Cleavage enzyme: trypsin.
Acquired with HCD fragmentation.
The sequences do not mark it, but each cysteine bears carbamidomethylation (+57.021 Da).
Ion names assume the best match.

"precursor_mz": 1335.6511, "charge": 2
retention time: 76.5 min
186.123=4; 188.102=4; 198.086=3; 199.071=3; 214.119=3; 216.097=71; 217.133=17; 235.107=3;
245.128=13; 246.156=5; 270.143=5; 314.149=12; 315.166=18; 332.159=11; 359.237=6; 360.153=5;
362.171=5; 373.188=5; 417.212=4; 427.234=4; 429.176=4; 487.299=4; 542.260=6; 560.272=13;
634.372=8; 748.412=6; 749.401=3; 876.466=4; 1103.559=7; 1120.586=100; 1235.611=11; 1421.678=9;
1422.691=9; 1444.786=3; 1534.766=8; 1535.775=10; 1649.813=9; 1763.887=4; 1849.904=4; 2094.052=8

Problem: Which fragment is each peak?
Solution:
y2 246.156
y3 359.237
y4 487.299
y5 634.372
y6 748.412
y7 876.466
y9 1120.586
y10 1235.611
y11 1421.678
y12 1534.766
y13 1649.813
y15 1849.904
y17 2094.052
b2 216.097
b3 315.166
y9-NH3 1103.559
b2-H2O 198.086
b2-NH3 199.071
a2 188.102
int. NV-CO 186.123
int. NV 214.119
int. PF-CO 217.133
int. FS 235.107
int. PF 245.128
int. PFS-H2O 314.149
int. PFS 332.159
int. FDP 360.153
int. VFD 362.171
int. PFQ 373.188
int. PFSLD 560.272
y11 isotope 1422.691
y12 isotope 1535.775

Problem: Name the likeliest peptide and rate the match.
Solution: TNVFDPFSLDLWDPFQNFQLAR
ID confidence: confident

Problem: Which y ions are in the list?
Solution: y2, y3, y4, y5, y6, y7, y9, y10, y11, y12, y13, y15 and y17.

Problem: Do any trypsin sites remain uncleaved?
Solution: No, none.

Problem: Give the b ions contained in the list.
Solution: b2 and b3.